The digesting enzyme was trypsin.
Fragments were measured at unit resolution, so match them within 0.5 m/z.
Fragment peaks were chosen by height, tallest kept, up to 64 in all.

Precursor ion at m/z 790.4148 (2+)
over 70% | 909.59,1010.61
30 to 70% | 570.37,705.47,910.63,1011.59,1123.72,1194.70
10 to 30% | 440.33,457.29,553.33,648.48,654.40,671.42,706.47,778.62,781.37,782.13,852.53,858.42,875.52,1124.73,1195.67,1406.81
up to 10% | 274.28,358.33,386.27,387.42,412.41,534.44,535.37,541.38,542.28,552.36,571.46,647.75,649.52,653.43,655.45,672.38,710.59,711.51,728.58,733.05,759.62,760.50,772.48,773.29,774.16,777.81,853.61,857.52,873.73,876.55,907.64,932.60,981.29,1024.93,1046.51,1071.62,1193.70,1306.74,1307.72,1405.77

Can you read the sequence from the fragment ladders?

Precursor (2+) at m/z 790.4148: neutral mass 1578.815 Da.

The y series is read from the C-terminus and starts from water plus a proton (19.018):
y2 274.28: +255.26 = a gap (could be R + V, in either order)
y3 387.42: +113.14 = L/I
y4 534.44: +147.02 = F
y5 648.48: +114.04 = N
y6 705.47: +56.99 = G
y7 852.53: +147.06 = F
y8 909.59: +57.06 = G
y9 1010.61: +101.02 = T
y10 1123.72: +113.11 = L/I
y11 1194.70: +70.98 = A
Subtracting the last y ion from MH+: 385.12 = a gap (residues unknown)

b-ion ladder, read starting at the N-terminus, from a single proton (1.007):
b ion 386.27: +385.26 = a gap (residues unknown)
b ion 457.29: +71.02 = A
b ion 570.37: +113.08 = L/I
b ion 671.42: +101.05 = T
b ion 728.58: +57.16 = G
b ion 875.52: +146.94 = F
b ion 932.60: +57.08 = G
b ion 1046.51: +113.91 = N
b ion 1193.70: +147.19 = F
b ion 1306.74: +113.04 = L/I
b ion 1405.77: +99.03 = V
Going from the last b ion to the whole peptide (MH+ minus water): 156.04 = R

So far the sequence reads [385.26]ALTGFGNFLVR, with masses in place of the unread parts. Read L as L or I.

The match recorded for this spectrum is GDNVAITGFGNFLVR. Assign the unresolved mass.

GDNV weighs 385.160, for the gap of 385.26.
Whole peptide: calculated 1578.815 Da, measured 1578.815.

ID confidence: 99%
Annotated peaks:
mz,ion
274.28,y2
387.42,y3
534.44,y4
648.48,y5
705.47,y6
852.53,y7
909.59,y8
1010.61,y9
1123.72,y10
1194.70,y11
386.27,b4
457.29,b5
570.37,b6
671.42,b7
728.58,b8
875.52,b9
932.60,b10
1046.51,b11
1193.70,b12
1306.74,b13
1405.77,b14
440.33,b5-17
552.36,b6-18
553.33,b6-17
653.43,b7-18
654.40,b7-17
857.52,b9-18
858.42,b9-17
358.33,a4
781.37,precursor-18(2+)
571.46,b6 isotope
649.52,y5 isotope
655.45,b7-17 isotope
672.38,b7 isotope
706.47,y6 isotope
853.61,y7 isotope
876.55,b9 isotope
910.63,y8 isotope
1011.59,y9 isotope
1124.73,y10 isotope
1195.67,y11 isotope
1307.72,b13 isotope